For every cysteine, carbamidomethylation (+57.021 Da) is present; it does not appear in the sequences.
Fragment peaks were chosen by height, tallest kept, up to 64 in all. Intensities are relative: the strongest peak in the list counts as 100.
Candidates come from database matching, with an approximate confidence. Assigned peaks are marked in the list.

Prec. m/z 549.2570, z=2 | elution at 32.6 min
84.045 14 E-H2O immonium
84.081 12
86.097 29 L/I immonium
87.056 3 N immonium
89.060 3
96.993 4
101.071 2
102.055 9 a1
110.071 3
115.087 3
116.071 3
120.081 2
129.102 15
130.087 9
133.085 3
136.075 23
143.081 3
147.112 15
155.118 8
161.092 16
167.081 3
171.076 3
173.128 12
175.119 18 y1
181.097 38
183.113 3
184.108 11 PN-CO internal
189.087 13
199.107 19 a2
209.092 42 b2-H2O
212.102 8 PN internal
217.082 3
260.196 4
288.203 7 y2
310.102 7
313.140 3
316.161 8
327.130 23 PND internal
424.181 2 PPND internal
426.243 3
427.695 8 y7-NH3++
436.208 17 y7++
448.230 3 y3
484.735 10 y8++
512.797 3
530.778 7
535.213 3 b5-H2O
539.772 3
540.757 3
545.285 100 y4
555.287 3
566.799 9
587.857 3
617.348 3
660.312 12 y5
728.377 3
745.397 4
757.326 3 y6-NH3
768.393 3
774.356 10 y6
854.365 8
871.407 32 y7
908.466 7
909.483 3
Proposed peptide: EPPNDPCLR (very strong, 99%)
Modifications: only the fixed ones
Molecular formula: C45H72N14O16S
Precursor mass error: +2.1 ppm
Bond coverage: 8 of 8
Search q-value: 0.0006
Source protein: Cytoplasmic FMR1-interacting protein 2 (Cyfip2, Q5SQX6)
Protein positions: 525-533
Order not shown by the fragments: none

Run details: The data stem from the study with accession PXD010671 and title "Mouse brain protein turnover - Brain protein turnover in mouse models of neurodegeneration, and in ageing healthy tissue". Organism(s): Mus musculus. Digestion was done with trypsin. Instrument: Q Exactive, HCD.